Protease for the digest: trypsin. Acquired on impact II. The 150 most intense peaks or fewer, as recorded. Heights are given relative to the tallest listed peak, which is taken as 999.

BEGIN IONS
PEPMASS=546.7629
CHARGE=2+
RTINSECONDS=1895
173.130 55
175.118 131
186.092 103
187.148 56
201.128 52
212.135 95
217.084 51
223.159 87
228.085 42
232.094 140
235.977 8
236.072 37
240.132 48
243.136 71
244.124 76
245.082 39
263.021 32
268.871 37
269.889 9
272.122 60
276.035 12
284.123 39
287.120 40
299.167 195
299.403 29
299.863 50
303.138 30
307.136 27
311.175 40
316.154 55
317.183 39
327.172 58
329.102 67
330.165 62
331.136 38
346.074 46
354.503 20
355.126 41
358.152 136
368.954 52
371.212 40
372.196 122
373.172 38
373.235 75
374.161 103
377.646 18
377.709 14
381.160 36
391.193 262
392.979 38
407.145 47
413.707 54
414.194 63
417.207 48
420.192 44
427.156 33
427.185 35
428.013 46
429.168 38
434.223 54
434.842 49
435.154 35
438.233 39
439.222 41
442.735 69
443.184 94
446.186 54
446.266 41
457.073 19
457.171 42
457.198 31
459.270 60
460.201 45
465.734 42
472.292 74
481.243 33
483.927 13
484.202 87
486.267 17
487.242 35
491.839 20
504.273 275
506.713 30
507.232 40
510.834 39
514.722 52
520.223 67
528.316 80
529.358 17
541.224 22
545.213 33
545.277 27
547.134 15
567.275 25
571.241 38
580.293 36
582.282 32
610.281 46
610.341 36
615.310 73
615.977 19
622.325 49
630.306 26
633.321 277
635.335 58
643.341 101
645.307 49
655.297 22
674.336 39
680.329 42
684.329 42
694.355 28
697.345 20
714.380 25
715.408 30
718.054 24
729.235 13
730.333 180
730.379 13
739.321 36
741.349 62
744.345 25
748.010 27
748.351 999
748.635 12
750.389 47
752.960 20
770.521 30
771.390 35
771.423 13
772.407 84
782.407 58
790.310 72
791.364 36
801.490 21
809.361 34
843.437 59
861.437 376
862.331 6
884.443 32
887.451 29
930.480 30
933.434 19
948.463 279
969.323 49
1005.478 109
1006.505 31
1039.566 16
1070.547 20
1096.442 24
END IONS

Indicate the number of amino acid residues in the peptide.
The peptide is 10 residues long.

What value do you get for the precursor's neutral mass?
1091.511 Da, found by subtracting 1.00728 from the m/z and multiplying the difference by 2.

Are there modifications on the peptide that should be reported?
No modifications to list.

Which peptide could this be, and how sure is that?
SGSLDELSER (0.99)

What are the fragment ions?
y1+ = 175.118 | SE internal = 217.084 | b3+ = 232.094 | EL internal = 243.136 | b4-H2O+ = 327.172 | ELS internal = 330.165 | GSLD internal = 373.172 | y3-NH3+ = 374.161 | y3+ = 391.193 | b5+ = 460.201 | y8-H2O++ = 465.734 | y4-H2O+ = 486.267 | y4-NH3+ = 487.242 | y4+ = 504.273 | b6-H2O+ = 571.241 | y5-H2O+ = 615.310 | y5+ = 633.321 | b7-H2O+ = 684.329 | y6-H2O+ = 730.333 | y6+ = 748.351 | y7-H2O+ = 843.437 | y7+ = 861.437 | y8+ = 948.463 | y9+ = 1005.478

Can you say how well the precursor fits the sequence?
The calculated m/z comes out at 546.7620, for an error of +1.6 ppm.